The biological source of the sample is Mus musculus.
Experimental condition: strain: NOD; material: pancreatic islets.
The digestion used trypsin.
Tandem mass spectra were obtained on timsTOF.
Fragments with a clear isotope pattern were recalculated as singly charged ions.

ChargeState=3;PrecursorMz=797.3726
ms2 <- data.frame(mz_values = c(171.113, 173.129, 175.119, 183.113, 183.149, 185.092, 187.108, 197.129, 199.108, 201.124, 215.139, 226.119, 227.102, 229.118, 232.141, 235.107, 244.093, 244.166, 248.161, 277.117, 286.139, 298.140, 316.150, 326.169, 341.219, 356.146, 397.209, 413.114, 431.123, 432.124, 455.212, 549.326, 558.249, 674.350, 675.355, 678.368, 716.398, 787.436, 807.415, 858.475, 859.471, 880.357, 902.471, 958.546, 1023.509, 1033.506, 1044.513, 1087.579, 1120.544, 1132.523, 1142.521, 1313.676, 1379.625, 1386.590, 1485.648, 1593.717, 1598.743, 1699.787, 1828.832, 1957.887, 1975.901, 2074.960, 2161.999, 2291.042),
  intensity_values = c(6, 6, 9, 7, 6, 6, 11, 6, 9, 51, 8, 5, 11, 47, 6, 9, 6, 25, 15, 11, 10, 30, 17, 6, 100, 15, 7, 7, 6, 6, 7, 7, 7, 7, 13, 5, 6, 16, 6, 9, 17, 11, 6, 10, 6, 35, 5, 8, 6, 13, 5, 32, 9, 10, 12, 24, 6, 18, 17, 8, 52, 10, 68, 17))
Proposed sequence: VESVFETLVEDSPEEESTLTK + a sodium ion in place of a proton (+21.982 Da) (site open)
Assignment confidence: 90%
Neutral mass: 2389.096 Da
Marked peaks:
m/z 2161.999: y19
m/z 1975.901: y17
m/z 201.124: a2
m/z 229.118: b2
m/z 1033.506: y9
m/z 298.140: b3-H2O
m/z 1699.787: y15
m/z 316.150: b3
m/z 1828.832: y16
m/z 2291.042: y20
m/z 356.146: int PEE
m/z 248.161: y2
m/z 1485.648: y13
m/z 227.102: int PE
m/z 187.108: int SV
m/z 277.117: int FE
m/z 1386.590: y12
m/z 2074.960: y18
m/z 199.108: int PE-CO
m/z 215.139: int TL
m/z 1957.887: y17-H2O
m/z 397.209: b4-H2O
m/z 549.326: y5
m/z 197.129: int TL-H2O
m/z 1598.743: y14
m/z 807.415: y7
m/z 185.092: int SP
m/z 1120.544: y10
m/z 678.368: y6